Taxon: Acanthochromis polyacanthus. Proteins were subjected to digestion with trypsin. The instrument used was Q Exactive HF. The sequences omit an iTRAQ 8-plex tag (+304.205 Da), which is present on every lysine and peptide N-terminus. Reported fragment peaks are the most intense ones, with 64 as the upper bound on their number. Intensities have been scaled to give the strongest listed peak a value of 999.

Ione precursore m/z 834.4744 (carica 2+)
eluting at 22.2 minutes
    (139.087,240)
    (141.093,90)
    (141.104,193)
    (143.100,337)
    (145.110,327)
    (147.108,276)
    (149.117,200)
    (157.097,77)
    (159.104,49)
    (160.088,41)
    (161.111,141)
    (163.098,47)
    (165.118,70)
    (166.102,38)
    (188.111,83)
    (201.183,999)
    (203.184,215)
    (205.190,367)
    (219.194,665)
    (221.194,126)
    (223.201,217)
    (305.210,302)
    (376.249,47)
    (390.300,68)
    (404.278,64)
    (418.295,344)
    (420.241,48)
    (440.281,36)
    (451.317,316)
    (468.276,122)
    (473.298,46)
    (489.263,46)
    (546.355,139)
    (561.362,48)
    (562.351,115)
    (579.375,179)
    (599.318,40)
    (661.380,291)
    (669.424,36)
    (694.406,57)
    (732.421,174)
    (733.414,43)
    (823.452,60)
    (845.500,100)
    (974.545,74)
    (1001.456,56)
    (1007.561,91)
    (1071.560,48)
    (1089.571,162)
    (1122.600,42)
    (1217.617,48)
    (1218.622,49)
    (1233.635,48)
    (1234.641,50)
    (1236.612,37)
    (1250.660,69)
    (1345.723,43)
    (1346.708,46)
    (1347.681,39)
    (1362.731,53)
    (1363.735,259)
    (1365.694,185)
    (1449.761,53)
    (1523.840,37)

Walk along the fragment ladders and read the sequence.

Neutral mass 1666.934 Da (precursor m/z 834.4744, 2+).

For the y series, read from the C-terminus and start from water plus a proton (19.018):
y1 451.317: +432.299 = K(+304.21)
y2 579.375: +128.058 = Q
y3 694.406: +115.031 = D
y4 823.452: +129.046 = E
y6 1007.561: +184.109 = a gap (could be A + L/I, in either order)
y7 1122.600: +115.039 = D
y8 1250.660: +128.060 = Q
How far from the last y ion to MH+? 417.28 = L/I with the terminal +304.21

b ladder as read from the N-terminus, with a proton (1.007) as the base:
b1 418.295: +417.288 = L/I with the terminal +304.21
b2 546.355: +128.060 = Q
b3 661.380: +115.025 = D
b4 732.421: +71.041 = A
b5 845.500: +113.079 = L/I
b6 974.545: +129.045 = E
b7 1089.571: +115.026 = D
b8 1217.617: +128.046 = Q
Spacing between the final b ion and MH+ minus water: 432.31 = K(+304.21)

The matched peptide is LQDALEDQK, calculated mass 1666.935 Da. Telling L from I takes more than these masses.

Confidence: very strong
Peaks accounted for: 418.30 -> b1, 451.32 -> y1, 305.21 -> cleaved tag, 661.38 -> b3, 579.38 -> y2, 732.42 -> b4, 1089.57 -> b7, 546.36 -> b2, 562.35 -> y2-NH3, 845.50 -> b5, 1007.56 -> y6, 974.55 -> b6, 1250.66 -> y8, 390.30 -> a1, 823.45 -> y4, 694.41 -> y3, 1234.64 -> y8-NH3 M+1, 1218.62 -> b8 M+1, 561.36 -> y2-H2O, 1233.64 -> y8-NH3, 1217.62 -> b8, 1071.56 -> b7-H2O, 1122.60 -> y7